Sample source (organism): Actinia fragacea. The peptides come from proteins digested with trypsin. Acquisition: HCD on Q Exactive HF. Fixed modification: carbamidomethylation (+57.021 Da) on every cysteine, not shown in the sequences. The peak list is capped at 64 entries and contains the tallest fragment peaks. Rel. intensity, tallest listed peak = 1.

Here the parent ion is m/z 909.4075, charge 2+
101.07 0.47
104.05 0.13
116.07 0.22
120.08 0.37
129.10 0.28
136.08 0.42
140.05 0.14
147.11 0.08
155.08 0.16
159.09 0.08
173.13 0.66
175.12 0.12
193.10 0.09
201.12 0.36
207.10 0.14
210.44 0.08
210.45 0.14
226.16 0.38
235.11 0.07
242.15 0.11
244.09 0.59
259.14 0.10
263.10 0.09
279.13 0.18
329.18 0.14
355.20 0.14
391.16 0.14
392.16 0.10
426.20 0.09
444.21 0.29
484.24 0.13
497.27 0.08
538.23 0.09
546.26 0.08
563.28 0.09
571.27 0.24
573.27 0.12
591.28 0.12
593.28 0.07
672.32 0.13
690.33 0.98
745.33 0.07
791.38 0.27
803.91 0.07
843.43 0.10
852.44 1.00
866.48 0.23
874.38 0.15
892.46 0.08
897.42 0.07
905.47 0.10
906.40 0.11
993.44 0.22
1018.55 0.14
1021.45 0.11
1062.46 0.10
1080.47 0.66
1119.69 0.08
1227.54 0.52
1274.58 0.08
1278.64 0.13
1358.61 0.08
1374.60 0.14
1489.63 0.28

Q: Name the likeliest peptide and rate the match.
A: SLQDFFSSDTPKEEST
Posterior probability: 99%

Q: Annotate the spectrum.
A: 690.33: y6+, 1080.47: y10+, 173.13: a2+, 244.09: int QD, 1227.54: y11+, 101.07: imm(Q), 226.16: int PK, 120.08: imm(F), 201.12: b2+, 444.21: b4+, 1489.63: y13+, 791.38: y7+, 571.27: int PKEES, 993.44: y9+, 329.18: b3+, 391.16: int QDF, 355.20: int PKE, 207.10: y2+, 1374.60: y12+, 484.24: int PKEE, 672.32: y6-H2O+, 573.27: b5-H2O+, 591.28: b5+, 242.15: int LQ, 906.40: y8+, 1062.46: y10-H2O+, 263.10: int DF, 426.20: b4-H2O+, 563.28: a5+, 593.28: y5+, 235.11: int FS

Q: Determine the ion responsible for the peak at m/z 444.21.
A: mz=444.21; ion=b4+; description=the first 4 residues (SLQD), charge 1+